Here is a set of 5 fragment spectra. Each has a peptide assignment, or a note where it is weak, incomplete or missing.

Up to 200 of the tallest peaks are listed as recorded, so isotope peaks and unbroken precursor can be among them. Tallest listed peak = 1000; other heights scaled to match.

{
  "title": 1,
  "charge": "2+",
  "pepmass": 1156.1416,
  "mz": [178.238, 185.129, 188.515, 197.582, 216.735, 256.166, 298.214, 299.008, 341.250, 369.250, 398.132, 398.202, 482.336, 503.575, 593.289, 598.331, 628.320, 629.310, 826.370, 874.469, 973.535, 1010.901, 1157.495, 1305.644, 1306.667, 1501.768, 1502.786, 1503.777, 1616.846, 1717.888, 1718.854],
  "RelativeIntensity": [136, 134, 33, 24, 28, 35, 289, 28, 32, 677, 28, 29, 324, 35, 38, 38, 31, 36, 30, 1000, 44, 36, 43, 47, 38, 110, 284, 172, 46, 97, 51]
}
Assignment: AIIAIITNPVNSMVPIASEVMK (prob. 0.90)
Chemical formula: C103H179N25O30S2
Calculated mass: 2310.2691 Da
Matched intensity: 68%
Bond coverage: 9 of 21
Protein's organism: Trichoplusia ni
Peak annotations:
185.129 b2
298.214 b3
369.250 b4
398.202 int(PVNS)
482.336 b5
593.289 y5
874.469 y8
973.535 y9
1305.644 y12
1501.768 y14

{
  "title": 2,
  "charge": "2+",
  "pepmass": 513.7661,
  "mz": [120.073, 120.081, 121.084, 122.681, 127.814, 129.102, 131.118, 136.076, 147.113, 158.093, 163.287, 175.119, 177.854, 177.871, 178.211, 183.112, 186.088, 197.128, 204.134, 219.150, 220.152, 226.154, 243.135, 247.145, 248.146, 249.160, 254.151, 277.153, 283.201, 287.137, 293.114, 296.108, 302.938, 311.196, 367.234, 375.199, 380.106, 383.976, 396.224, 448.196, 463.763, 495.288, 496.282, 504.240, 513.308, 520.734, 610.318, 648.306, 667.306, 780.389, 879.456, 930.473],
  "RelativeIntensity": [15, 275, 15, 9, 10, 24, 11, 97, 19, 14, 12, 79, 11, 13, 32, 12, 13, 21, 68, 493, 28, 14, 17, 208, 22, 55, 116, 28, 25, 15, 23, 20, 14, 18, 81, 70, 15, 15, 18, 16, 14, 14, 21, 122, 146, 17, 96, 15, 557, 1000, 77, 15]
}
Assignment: FVIYEAER (prob. 0.99)
Chemical formula: C48H71N11O14
Calculated mass: 1025.5182 Da
Matched intensity: 76%
Bond coverage: 6 of 7
Protein's organism: Trichoplusia ni
Peak annotations:
120.081 immonium F
121.084 immonium F iso1
136.076 immonium Y
158.093 y1-NH3
175.119 y1
219.150 a2
220.152 a2 iso1
247.145 b2
248.146 b2 iso1
249.160 int(IY-CO)
277.153 int(IY)
287.137 y2-NH3
293.114 int(YE)
375.199 y3
504.240 y4
667.306 y5
780.389 y6
879.456 y7

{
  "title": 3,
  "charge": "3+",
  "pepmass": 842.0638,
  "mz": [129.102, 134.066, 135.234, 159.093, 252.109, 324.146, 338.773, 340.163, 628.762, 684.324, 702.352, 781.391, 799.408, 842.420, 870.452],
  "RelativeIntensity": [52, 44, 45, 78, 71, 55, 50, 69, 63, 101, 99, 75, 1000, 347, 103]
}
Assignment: VFWHNPENKQENMAPGGQQANK (prob. 0.60)
Peak annotations:
129.102 y1-H2O
159.093 immonium W
252.109 int(HN)
324.146 int(WH)
340.163 int(PGGQ)
684.324 b5
702.352 y7
781.391 b6
799.408 y8
870.452 y9

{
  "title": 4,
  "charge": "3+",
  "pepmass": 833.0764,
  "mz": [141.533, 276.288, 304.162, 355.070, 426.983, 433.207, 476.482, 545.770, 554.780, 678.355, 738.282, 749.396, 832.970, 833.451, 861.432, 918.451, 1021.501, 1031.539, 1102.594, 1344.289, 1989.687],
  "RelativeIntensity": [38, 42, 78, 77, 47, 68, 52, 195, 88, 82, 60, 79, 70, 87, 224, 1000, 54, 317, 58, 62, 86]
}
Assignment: DIAHQLASANSEASALGSELVEER (prob. 0.90)
Chemical formula: C103H169N31O41
Calculated mass: 2496.2092 Da
Matched intensity: 78%
Bond coverage: 10 of 23
Protein's organism: Trichoplusia ni
Peak annotations:
304.162 y2
433.207 y3
545.770 b11-H2O^2+
554.780 b11^2+
678.355 b6
749.396 b7
861.432 y7
918.451 y8
1021.501 b10
1031.539 y9
1102.594 y10

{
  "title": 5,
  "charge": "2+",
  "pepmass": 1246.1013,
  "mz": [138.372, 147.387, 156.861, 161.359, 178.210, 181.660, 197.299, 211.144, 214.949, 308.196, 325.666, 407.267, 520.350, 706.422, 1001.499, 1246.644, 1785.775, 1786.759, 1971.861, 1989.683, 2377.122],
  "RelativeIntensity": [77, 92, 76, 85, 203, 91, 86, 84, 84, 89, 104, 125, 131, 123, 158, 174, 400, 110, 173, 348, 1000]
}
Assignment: LPPLVWPDNEAEEPRDEVEEK (prob. 0.90)
Chemical formula: C110H167N27O39
Calculated mass: 2490.1914 Da
Matched intensity: 34%
Bond coverage: 5 of 20
Protein's organism: Trichoplusia ni
Peak annotations:
211.144 b2
308.196 b3
407.267 int(PPLV)
520.350 b5
706.422 b6
1001.499 y8
1785.775 y15
1971.861 y16

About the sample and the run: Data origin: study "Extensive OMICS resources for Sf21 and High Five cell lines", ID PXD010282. Organisms in this study: Spodoptera frugiperda and Trichoplusia ni. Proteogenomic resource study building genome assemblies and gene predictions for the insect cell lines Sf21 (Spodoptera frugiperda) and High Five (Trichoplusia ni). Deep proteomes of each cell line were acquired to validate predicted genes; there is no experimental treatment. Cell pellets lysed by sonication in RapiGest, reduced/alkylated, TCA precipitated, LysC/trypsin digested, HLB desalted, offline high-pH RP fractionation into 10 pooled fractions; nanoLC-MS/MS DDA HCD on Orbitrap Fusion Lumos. Proteins were digested with trypsin. These are deconvoluted peaks, so an ion of higher charge, the precursor included, can appear at its 1+ m/z.